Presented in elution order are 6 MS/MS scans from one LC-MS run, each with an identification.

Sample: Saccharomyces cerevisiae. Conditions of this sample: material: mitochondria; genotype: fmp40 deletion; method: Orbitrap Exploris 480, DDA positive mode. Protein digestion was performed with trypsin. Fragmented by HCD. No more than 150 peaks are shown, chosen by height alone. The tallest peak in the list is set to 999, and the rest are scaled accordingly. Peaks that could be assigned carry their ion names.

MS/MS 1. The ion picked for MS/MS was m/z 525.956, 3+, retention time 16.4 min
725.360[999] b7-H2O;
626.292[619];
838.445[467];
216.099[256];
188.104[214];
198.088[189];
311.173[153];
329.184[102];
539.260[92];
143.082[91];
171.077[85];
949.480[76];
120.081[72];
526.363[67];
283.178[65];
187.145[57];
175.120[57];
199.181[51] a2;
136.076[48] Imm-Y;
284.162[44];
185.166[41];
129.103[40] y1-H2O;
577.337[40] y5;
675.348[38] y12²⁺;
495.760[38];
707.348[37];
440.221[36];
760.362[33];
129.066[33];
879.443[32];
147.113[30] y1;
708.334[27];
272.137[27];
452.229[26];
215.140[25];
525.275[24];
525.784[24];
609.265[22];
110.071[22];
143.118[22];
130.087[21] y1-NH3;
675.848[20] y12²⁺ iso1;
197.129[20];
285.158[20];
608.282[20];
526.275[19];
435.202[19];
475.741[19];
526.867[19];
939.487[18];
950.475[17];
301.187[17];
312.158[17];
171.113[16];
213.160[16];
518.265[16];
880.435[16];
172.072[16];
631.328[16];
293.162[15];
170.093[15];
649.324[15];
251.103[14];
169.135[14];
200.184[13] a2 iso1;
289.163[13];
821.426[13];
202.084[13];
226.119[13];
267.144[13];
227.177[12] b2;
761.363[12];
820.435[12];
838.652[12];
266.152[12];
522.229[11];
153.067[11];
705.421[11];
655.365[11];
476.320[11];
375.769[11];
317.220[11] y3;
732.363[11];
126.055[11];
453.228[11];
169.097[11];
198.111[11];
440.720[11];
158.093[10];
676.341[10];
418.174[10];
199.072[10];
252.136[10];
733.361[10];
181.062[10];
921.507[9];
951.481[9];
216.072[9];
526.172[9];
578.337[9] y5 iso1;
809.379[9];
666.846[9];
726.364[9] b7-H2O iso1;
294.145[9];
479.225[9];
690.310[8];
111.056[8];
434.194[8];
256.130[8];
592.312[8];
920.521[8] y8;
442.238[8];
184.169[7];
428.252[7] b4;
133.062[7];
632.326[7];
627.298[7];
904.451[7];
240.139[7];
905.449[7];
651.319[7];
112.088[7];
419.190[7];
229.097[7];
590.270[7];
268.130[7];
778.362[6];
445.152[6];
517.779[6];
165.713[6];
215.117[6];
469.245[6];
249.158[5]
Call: LISNNNSQKPYGLK (90%)
Modifications: none; Share of listed intensity explained: 25%; Stretches of unproven order: S3-N4, S7-K9, P10-Y11, G12-L13

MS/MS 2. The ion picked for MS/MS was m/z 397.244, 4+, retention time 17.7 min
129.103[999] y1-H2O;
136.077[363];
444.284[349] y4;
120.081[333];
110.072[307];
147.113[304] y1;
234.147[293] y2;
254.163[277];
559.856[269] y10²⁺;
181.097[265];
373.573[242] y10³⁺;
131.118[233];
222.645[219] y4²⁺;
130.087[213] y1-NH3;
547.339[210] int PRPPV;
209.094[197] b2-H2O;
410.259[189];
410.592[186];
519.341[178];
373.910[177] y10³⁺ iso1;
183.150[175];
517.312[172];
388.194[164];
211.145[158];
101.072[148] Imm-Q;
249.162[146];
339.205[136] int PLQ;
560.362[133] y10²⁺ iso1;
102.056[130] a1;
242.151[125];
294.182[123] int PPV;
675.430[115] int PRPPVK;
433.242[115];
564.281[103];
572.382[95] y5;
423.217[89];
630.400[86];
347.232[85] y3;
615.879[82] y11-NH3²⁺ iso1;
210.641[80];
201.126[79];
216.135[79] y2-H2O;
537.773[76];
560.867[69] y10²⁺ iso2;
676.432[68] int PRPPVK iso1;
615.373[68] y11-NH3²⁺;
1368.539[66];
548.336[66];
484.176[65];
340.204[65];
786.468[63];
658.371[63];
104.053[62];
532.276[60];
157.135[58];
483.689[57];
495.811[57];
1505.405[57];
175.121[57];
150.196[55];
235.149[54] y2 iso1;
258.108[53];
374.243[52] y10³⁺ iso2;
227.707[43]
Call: EPLQPRPPVKPLSK (90%)
Modifications: none; Share of listed intensity explained: 50%; Stretches of unproven order: E1-Q4, P5-V9

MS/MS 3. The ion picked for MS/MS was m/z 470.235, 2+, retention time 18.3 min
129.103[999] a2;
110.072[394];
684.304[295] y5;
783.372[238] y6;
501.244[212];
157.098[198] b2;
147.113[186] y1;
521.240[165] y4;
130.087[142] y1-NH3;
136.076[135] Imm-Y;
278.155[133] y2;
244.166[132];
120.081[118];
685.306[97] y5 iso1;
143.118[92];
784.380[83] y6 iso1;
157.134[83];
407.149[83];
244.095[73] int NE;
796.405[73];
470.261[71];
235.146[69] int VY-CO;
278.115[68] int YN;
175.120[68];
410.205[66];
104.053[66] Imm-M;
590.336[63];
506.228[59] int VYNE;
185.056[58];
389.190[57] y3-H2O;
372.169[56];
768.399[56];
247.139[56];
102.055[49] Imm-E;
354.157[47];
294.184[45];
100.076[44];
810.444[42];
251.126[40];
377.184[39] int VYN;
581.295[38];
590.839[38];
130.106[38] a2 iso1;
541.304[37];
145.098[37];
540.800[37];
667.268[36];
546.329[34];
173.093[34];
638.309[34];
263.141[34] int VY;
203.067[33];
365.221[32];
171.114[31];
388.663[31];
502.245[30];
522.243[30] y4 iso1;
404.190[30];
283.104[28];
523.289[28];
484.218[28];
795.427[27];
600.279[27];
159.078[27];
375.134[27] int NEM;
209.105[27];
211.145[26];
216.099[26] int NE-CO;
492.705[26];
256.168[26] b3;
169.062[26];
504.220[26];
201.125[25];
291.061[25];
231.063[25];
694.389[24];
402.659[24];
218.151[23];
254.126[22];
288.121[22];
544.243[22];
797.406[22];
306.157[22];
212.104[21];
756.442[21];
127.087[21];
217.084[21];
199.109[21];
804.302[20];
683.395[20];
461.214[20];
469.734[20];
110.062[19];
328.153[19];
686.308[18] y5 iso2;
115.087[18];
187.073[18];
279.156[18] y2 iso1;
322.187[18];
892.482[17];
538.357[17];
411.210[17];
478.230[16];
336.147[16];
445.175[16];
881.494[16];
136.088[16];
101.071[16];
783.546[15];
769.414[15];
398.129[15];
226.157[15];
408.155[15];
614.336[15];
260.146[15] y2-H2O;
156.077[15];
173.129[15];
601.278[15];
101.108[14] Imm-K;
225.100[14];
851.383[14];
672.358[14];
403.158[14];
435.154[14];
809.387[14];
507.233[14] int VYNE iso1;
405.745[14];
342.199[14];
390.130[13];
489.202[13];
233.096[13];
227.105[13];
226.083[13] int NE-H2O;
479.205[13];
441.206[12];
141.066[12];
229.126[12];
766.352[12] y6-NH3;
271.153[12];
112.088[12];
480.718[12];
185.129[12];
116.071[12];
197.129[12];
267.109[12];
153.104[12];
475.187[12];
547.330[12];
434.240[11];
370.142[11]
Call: GVVYNEMK (98%)
Modifications: none; Share of listed intensity explained: 47%; Stretches of unproven order: G1-V2, N5-E6
Probable co-eluting peptide: DDVNRPVIPNDR/3 at m/z 470.58, with 175.12 -> y1, 231.06 -> b2, 404.19 -> y3, 501.24 -> y4, 600.28 -> b5, 810.44 -> y7

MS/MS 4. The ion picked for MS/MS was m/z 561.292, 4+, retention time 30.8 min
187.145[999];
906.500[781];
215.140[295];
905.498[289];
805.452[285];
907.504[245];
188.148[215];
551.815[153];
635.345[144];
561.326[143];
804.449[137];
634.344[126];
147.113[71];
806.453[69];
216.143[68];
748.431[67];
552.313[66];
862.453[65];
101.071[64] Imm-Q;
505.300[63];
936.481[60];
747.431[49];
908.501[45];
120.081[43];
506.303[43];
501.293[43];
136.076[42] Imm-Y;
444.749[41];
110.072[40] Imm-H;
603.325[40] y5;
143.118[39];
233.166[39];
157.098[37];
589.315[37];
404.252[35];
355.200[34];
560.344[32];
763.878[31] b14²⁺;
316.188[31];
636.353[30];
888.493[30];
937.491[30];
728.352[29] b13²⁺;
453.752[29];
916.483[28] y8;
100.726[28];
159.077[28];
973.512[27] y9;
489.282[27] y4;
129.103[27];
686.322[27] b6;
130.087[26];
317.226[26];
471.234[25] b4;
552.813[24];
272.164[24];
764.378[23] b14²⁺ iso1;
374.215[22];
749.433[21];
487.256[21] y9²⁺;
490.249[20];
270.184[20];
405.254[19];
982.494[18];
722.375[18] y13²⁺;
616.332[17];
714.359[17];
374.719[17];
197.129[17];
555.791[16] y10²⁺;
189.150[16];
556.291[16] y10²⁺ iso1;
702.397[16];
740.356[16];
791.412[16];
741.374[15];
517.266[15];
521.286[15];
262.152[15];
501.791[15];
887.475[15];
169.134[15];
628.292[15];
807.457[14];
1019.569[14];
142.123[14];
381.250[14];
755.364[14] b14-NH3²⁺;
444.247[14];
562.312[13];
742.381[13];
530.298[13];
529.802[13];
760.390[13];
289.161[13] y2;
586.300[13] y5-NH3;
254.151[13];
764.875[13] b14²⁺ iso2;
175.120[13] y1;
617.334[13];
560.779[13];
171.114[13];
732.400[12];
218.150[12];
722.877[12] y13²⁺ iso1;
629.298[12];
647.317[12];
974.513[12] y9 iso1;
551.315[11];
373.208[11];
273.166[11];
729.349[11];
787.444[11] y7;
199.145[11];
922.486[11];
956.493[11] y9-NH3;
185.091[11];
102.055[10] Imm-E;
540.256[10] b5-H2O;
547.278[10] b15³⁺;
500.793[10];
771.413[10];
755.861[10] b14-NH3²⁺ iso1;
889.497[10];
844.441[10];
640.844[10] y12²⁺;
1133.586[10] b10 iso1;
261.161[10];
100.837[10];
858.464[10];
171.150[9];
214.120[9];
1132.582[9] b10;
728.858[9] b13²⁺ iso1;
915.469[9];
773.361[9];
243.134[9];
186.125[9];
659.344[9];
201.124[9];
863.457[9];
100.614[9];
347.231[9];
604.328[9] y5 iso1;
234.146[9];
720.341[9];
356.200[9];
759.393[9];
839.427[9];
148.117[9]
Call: GRQESQLYGLHGEAINSINR (90%)
Modifications: none; Share of listed intensity explained: 10%; Stretches of unproven order: G1-E4, S5-Q6, G9-L10, S17-I18

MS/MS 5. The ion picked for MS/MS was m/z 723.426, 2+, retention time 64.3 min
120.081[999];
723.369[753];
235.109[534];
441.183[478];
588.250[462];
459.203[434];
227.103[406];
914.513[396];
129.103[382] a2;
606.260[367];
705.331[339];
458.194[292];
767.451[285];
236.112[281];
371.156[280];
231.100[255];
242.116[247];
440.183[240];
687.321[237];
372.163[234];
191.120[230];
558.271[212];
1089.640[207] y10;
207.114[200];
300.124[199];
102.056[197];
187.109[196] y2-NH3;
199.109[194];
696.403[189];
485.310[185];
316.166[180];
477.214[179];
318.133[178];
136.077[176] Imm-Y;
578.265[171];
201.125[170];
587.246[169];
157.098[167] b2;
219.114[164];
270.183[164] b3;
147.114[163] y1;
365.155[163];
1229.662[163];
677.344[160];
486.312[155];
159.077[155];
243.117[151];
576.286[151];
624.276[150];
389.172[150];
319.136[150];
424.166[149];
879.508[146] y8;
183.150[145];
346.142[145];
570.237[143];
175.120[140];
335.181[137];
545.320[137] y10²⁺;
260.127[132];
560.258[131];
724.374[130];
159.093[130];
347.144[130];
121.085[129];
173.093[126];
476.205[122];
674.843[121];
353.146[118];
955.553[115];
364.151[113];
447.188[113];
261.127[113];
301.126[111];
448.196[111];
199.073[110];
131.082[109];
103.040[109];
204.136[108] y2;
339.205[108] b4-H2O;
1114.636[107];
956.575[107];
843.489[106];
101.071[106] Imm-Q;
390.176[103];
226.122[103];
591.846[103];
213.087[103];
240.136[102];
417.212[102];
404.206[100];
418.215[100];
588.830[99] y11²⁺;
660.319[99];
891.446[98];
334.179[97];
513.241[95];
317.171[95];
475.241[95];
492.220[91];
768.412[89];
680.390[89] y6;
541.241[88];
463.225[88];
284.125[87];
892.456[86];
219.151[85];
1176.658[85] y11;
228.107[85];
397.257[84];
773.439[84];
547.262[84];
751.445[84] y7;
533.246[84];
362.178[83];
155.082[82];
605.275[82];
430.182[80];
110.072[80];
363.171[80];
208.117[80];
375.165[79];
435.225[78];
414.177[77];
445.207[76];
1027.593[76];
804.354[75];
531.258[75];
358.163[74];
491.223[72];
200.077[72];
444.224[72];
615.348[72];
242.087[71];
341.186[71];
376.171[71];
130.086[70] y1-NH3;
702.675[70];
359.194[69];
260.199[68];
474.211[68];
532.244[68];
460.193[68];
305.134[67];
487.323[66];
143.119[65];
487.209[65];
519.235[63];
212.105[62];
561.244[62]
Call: GVISPIQAYVTIGK (90%)
Modifications: none; Share of listed intensity explained: 11%; Stretches of unproven order: G1-V2, P5-I6, Y9-I12

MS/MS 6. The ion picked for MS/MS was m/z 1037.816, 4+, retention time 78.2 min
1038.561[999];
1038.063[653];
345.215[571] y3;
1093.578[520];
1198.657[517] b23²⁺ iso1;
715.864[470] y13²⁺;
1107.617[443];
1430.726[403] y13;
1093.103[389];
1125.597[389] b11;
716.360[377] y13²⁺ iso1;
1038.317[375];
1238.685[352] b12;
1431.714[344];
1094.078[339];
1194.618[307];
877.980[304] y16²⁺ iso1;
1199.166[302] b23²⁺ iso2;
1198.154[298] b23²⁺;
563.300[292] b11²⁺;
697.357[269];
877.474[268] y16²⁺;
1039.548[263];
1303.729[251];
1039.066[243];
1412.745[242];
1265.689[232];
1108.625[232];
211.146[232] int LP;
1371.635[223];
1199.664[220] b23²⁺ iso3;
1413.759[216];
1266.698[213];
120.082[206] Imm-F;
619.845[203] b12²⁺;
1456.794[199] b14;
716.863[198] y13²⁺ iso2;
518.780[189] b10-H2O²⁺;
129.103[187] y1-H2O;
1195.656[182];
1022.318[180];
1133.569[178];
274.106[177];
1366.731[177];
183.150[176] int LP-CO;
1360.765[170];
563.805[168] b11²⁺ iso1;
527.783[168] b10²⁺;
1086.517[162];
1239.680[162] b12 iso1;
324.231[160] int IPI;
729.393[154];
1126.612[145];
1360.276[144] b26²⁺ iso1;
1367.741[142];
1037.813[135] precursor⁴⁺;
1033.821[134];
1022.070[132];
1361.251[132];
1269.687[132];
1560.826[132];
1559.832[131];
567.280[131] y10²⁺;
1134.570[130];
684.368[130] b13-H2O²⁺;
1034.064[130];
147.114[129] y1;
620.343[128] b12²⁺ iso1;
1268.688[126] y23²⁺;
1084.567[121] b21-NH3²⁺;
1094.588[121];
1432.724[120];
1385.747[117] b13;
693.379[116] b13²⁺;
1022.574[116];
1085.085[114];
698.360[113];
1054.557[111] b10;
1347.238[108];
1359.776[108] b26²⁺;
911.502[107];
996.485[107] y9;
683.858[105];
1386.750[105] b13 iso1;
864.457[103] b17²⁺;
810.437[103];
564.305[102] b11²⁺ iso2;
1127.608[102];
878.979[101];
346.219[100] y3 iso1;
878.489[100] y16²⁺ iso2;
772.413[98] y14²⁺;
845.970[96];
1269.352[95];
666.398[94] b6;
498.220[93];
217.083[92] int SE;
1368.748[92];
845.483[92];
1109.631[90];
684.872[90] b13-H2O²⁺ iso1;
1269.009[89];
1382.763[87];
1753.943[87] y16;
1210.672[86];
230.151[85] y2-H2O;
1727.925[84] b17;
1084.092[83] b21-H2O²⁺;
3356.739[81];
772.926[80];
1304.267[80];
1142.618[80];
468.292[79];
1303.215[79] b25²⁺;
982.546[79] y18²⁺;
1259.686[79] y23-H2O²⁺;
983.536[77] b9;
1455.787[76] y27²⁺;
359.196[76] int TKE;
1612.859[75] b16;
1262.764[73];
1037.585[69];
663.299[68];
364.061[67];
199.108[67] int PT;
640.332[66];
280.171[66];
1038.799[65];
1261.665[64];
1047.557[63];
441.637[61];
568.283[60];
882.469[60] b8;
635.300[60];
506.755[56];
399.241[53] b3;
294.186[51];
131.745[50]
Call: ERLPGISETAAIFAGVDVTKEPIPIIPTVHYNM(ox)GGIPTK (90%)
Modifications: oxidation on M33; Share of listed intensity explained: 45%; Stretches of unproven order: E1-L3, P4-I6, S7-E8, G15-V16, V18-E21, P22-I23, P24-I25, P27-V29, Y31-I36, P37-T38